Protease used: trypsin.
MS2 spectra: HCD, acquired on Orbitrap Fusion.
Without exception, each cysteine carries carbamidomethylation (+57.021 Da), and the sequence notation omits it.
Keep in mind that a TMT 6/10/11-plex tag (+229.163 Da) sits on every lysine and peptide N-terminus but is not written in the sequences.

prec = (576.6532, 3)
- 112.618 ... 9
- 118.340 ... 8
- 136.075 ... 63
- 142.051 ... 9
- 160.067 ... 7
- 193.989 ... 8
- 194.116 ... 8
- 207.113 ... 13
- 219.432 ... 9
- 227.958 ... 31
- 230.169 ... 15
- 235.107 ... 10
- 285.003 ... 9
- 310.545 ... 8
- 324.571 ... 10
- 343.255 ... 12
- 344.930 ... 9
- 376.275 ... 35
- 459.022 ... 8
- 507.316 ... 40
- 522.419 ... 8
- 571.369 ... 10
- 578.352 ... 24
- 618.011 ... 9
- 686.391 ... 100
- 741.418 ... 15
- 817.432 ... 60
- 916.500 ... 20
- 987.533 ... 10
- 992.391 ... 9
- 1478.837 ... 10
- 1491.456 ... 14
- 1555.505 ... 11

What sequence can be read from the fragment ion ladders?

The 3+ precursor at m/z 576.6532 corresponds to a neutral mass of 1726.938 Da.

The y series is read from the C-terminus and starts from water plus a proton (19.018):
y1 376.275: +357.257 = K(+229.16)
y2 507.316: +131.041 = M
y3 578.352: +71.036 = A
y4 741.418: +163.066 = Y
From the last y ion up to MH+: 986.53 = residues not identified by this step

The b-ion series, read from the N-terminus, with a start of 1.007 (one proton):
b1 343.255: +342.248 = L/I with the terminal +229.16
b3 571.369: +228.114 = perhaps D + L/I, or E + V (order unknown)
b4 686.391: +115.022 = D
b5 817.432: +131.041 = M
b6 916.500: +99.068 = V
b7 987.533: +71.033 = A

The steps fix L[228.114 Da]DMVAYAMK, where a mass stands for residues that they leave open. L = Leu or Ile.

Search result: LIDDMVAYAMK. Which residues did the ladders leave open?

Gap 228.114 -> ID (228.111)
Calculated mass 1726.940 Da; observed 1726.938 Da.

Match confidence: 0.99
Identified fragments:
136.08  imm(Y)
207.11  AY-CO internal
230.17  cleaved tag
235.11  AY internal
343.26  b1
376.28  y1
507.32  y2
571.37  b3
578.35  y3
686.39  b4
741.42  y4
817.43  b5
916.50  b6
987.53  b7